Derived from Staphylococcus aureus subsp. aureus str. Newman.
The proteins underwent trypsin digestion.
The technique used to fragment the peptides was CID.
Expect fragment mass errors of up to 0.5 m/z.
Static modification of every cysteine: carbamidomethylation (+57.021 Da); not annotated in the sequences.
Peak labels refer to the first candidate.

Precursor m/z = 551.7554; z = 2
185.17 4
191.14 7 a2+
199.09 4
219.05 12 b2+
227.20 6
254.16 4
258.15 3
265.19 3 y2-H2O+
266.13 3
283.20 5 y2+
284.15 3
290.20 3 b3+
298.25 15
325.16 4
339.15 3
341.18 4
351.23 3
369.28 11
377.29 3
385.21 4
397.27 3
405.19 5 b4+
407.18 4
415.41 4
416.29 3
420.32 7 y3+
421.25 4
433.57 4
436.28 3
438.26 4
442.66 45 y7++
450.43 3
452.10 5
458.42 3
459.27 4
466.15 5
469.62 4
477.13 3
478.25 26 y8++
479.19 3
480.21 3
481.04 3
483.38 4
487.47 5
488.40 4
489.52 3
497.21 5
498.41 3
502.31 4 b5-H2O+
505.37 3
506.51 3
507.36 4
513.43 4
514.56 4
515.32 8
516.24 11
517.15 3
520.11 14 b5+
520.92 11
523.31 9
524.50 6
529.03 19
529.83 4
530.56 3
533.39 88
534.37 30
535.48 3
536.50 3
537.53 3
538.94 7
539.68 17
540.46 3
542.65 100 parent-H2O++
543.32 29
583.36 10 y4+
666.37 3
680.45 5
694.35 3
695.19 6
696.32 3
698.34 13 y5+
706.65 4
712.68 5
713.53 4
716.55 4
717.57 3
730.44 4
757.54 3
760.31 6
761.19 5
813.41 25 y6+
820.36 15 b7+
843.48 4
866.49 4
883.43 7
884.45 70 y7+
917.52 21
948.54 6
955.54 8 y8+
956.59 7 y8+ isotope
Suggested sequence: FAADDYHQK[+8.0142] (prob. 99%)
Modified residues: a heavy SILAC label on K9; Chemical formula: C43[13C]6H67N11[15N]2O16; Monoisotopic mass: 1101.4971 Da; Error: -0.7 ppm; Intensity explained: 41%; Bonds covered: 7 of 8; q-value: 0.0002; Order not shown by the fragments: Q8-K9